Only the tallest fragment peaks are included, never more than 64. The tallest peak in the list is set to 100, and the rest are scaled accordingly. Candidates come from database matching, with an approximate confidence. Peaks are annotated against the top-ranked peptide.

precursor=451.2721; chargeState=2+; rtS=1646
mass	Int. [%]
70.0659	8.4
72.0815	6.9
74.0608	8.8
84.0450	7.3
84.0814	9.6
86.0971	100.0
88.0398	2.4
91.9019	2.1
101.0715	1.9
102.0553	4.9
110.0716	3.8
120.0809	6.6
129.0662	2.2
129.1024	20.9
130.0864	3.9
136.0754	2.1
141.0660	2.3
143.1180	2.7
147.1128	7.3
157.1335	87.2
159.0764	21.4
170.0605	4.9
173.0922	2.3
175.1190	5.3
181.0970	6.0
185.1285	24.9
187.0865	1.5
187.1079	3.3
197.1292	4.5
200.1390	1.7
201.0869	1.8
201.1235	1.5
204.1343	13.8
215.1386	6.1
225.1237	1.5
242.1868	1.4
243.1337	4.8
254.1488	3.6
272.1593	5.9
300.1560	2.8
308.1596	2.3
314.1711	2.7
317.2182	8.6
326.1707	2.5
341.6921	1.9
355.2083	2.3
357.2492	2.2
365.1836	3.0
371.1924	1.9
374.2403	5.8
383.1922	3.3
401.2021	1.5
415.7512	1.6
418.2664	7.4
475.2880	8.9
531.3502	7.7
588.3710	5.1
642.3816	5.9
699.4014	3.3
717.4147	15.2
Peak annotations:
147.1128: y1+ +K
317.2182: y3+ +GL
418.2664: y4+ +T
531.3502: y5+ +L
717.4147: y6+ +E(cam)
415.7512: y7++ +L
185.1285: b2+ +AL
371.1924: b3+ +E(cam)
129.1024: y1-H2O+
130.0864: y1-NH3+
242.1868: y2-H2O+
201.1235: y4-NH3++
699.4014: y6-H2O+
157.1335: a2+
141.0660: int TG-H2O
159.0764: int TG
197.1292: int LT-H2O
215.1386: int LT
254.1488: int LTG-H2O
272.1593: int LTG
300.1560: int LE(cam)
383.1922: int E(cam)LT-H2O
401.2021: int E(cam)LT
74.0608: immonium T
84.0814: immonium K-NH3
86.0971: immonium L/I
Proposed sequence: ALE(cam)LTGLK - 0.55 / ALELTGLK(cam) - 0.10 / none of these - 0.35

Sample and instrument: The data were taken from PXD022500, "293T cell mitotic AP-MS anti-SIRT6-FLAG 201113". Origin (species): Homo sapiens. The study asks how SIRT6 and the anaphase-promoting complex (APC/C) regulate each other during mitosis. HEK293T cells stably expressing FLAG-tagged SIRT6 or an empty vector were arrested in mitosis with paclitaxel, and anti-FLAG immunoprecipitates were analysed by affinity purification mass spectrometry to find SIRT6 interaction partners. Conditions of this sample: strain: HEK293T; material: cells; treatment: paclitaxel (mitotic arrest); time: mitosis; medium: DMEM with 10% fetal bovine serum; extract: anti-FLAG immunoprecipitation, in-gel digest. Proteins were digested with trypsin. Fragment spectra were generated by HCD and measured on Q Exactive HF.